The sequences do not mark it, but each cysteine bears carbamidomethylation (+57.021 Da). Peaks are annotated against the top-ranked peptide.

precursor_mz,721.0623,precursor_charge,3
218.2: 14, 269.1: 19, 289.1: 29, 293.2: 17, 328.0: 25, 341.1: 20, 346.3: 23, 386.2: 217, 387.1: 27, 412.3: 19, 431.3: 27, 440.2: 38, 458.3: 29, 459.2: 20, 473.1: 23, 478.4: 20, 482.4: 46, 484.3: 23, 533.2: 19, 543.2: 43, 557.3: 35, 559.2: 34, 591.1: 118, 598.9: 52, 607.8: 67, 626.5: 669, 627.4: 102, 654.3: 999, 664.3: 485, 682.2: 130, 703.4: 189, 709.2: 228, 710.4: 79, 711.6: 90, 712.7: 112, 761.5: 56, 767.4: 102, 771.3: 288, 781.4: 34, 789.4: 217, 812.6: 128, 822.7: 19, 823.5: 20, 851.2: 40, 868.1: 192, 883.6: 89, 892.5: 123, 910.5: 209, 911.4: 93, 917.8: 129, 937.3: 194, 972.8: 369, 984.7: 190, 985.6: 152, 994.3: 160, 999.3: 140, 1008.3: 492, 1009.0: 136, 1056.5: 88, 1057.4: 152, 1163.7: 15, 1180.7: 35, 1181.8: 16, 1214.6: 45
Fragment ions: y2 (218.2), y3 (289.1), y10++ (478.4), y12 (1180.7), y12++ (591.1), y13++ (626.5), y18++ (868.1), y19++ (917.8), y20+++ (664.3), b2 (328.0), b7 (781.4), b8 (910.5), b16++ (851.2), b18++ (937.3), b19++ (972.8), b20++ (1008.3), b8-H2O or b17-H2O++ (892.5), b8 13C (911.4), y12 13C (1181.8)
Suggested sequence: [+42.0106]-ERVPSVAEAPQLRPAGTAAAK [75%]
Observed mass: 2160.165 Da

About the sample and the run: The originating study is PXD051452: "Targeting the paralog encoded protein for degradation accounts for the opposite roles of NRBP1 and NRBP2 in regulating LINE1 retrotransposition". Sample species: Homo sapiens. The proteins had been digested by trypsin. Fragments were measured at unit resolution, so match them within 0.5 m/z.